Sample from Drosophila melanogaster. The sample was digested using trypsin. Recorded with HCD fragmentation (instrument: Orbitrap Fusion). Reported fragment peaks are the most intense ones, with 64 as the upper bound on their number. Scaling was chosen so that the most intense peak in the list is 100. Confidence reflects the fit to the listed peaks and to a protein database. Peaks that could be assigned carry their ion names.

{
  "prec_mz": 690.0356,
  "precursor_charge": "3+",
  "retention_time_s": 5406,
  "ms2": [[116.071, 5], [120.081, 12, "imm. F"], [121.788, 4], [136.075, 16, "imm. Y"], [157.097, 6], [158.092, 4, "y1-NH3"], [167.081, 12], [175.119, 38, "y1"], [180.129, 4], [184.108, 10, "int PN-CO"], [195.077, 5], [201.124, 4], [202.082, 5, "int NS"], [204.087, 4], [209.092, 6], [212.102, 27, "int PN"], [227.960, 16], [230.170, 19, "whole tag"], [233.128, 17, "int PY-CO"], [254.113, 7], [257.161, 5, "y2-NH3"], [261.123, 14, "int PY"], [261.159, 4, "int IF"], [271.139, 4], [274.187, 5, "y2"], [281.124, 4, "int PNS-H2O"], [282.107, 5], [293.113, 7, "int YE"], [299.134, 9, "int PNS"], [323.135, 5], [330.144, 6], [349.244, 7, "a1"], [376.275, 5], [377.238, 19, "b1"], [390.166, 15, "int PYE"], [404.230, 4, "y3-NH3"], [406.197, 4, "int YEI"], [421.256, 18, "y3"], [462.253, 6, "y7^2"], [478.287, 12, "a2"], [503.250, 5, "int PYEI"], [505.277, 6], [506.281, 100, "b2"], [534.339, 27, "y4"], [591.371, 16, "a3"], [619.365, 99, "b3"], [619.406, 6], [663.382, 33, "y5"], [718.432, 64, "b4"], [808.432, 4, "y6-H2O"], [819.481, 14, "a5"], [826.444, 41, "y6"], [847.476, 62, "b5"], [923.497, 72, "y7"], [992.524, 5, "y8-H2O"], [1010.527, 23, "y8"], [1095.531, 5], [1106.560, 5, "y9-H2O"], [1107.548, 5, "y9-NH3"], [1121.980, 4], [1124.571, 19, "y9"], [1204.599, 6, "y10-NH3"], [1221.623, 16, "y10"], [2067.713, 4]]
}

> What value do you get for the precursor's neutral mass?
2067.085 Da = 3 × (m/z − 1.00728).

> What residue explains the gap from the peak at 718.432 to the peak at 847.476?
The gap equals 129.044 and corresponds to glutamate (E), which has a residue mass of 129.043.

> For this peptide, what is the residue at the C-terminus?
R (arginine).

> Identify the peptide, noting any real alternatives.
[+229.1629]-FEIVEPNSPYEIFVR (99%)

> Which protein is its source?
RE37929p (nyo, Q8IGS2), residues 528 to 542.